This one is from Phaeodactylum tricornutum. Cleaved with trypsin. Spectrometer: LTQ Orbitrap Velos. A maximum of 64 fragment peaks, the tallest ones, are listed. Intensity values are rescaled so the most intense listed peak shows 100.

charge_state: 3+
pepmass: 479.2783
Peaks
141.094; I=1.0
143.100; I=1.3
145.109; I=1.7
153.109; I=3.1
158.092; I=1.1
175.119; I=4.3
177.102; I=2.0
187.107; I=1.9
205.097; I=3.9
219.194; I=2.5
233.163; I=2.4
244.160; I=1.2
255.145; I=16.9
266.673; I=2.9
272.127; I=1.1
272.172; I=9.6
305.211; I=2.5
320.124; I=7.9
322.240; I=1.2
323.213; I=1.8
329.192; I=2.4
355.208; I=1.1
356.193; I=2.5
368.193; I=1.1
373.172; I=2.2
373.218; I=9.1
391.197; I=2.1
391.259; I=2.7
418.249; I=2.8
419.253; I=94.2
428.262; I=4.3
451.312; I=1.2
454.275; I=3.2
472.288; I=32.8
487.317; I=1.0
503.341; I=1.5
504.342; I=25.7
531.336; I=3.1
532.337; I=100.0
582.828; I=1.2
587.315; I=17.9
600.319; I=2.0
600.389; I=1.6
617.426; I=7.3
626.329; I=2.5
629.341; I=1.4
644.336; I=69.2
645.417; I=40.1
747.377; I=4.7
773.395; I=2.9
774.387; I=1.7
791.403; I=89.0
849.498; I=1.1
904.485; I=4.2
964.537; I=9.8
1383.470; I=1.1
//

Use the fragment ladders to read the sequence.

Precursor at m/z 479.2783 and 3+, hence neutral mass 1434.813 Da.

Take water plus a proton (19.018) as the start and read the y series from the C-terminus:
y1 175.119: +156.101 = R
y2 272.172: +97.053 = P
y3 373.218: +101.046 = T
y4 472.288: +99.070 = V
y5 587.315: +115.027 = D
y6 644.336: +57.021 = G
y7 791.403: +147.067 = F
y8 904.485: +113.082 = L/I
Step from the final y ion to the whole peptide (MH+): 531.34 = perhaps A + R, or L/I + N, or Q + V, after taking off the terminal +304.21 (order unknown)

The b-ion series, read from the N-terminus, with a start of 1.007 (one proton):
b1 419.253: +418.246 = N with the terminal +304.21
b2 532.337: +113.084 = L/I
b3 645.417: +113.080 = L/I
b5 849.498: +204.081 = perhaps F + G (order unknown)
b6 964.537: +115.039 = D

Peptide match (itraq8)-NLLFGDVTPR; calc. mass 1434.814 Da. Caveat: nothing in these steps tells L from I.

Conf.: confident, 99%
Fragment assignments: 158.092 y1-NH3 | 175.119 y1 | 177.102 internal FG-CO | 205.097 internal FG | 255.145 y2-NH3 | 272.172 y2 | 305.211 whole tag | 320.124 internal FGD | 355.208 y3-H2O | 356.193 y3-NH3 | 373.172 internal GDVT | 373.218 y3 | 391.259 a1 | 419.253 b1 | 454.275 y4-H2O | 472.288 y4 | 504.342 a2 | 532.337 b2 | 587.315 y5 | 617.426 a3 | 626.329 y6-H2O | 644.336 y6 | 645.417 b3 | 773.395 y7-H2O | 774.387 y7-NH3 | 791.403 y7 | 849.498 b5 | 904.485 y8 | 964.537 b6